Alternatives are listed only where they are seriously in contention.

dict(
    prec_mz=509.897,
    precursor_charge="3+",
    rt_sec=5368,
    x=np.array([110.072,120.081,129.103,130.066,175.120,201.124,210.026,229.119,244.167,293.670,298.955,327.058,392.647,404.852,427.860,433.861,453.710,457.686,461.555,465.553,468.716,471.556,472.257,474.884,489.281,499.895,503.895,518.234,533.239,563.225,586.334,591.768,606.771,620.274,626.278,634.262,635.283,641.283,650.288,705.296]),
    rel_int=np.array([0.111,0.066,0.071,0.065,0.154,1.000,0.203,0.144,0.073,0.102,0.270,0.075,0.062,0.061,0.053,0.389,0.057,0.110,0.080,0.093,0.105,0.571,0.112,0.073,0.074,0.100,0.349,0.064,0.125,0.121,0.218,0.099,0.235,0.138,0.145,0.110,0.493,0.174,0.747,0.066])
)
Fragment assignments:
immonium F 120.081
y1 175.120
a2 201.124
b2 229.119
y5²⁺ 293.670
y11³⁺ 404.852
y12³⁺ 433.861
y13³⁺ 471.556
y4-NH3 472.257
y4 489.281
prec-H2O³⁺ 503.895
y10²⁺ 533.239
y5 586.334
y11²⁺ 606.771
y12-H2O²⁺ 641.283
y12²⁺ 650.288
Ranked matches:
1) DLSFESPGAPNSLR and a calcium ion in place of two protons (+37.947 Da), position not fixed by the fragments (prob. 0.40)
2) other (prob. 0.60)
Neutral mass: 1526.669 Da

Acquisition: Enzyme used for proteolysis: trypsin. The spectra were recorded on Q Exactive.